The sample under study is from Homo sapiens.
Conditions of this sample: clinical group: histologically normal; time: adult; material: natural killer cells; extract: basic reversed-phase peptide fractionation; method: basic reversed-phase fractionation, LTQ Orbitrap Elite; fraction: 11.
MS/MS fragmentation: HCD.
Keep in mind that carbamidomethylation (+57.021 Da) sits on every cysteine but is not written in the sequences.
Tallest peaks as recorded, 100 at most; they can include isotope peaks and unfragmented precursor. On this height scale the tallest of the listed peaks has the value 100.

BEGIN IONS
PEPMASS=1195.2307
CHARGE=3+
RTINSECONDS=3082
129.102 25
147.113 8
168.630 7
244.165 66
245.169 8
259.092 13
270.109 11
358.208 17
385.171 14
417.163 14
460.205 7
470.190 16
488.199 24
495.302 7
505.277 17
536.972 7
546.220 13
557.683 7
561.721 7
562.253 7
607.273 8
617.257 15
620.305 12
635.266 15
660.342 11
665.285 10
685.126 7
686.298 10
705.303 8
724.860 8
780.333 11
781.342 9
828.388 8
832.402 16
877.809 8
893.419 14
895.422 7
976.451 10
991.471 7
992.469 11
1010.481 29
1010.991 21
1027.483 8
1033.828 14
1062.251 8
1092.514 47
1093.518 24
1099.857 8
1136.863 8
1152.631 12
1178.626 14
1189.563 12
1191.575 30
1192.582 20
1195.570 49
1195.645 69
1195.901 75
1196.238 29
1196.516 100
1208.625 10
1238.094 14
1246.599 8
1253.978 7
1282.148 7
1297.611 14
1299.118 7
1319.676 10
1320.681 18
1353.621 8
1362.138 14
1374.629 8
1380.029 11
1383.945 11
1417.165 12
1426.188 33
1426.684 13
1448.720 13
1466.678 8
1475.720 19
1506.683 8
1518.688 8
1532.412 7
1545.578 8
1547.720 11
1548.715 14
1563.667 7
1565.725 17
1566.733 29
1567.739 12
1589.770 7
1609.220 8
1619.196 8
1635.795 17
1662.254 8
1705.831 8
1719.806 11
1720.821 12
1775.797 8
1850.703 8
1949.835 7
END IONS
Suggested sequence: ASEEAFVKESKEETPGTEWEKVAQLCDFNPK (confident, 99%)
Intensity explained: 41% | Taxon: Homo sapiens | Order not fixed by the main ion series: A1-E4, V7-E9, S10-T14, P15-G16, T17-W19, A23-Q24
Annotation: 147.113: y1; 244.165: y2; 358.208: y3; 505.277: y4; 620.305: y5; 780.333: y6; 893.419: y7; 1092.514: y9; 1191.575: y10; 1319.676: y11; 660.342: y11++; 1448.720: y12; 724.860: y12++; 417.163: b4; 488.199: b5; 635.266: b6; 991.471: b9; 1565.725: b14; 1719.806: b16; 1246.599: b22++; 129.102: y1-H2O; 1417.165: y24-NH3++; 270.109: b3-H2O; 470.190: b5-H2O; 617.257: b6-H2O; 1547.720: b14-H2O; 1548.715: b14-NH3; 1662.254: b29-NH3++; 460.205: a5; 607.273: a6; 259.092: internal EE; 385.171: internal ETPG; 546.220: internal TEWE; 245.169: y2 M+1; 781.342: y6 M+1; 1093.518: y9 M+1; 1192.582: y10 M+1; 1566.733: b14 M+1; 1567.739: b14 M+2; 1720.821: b16 M+1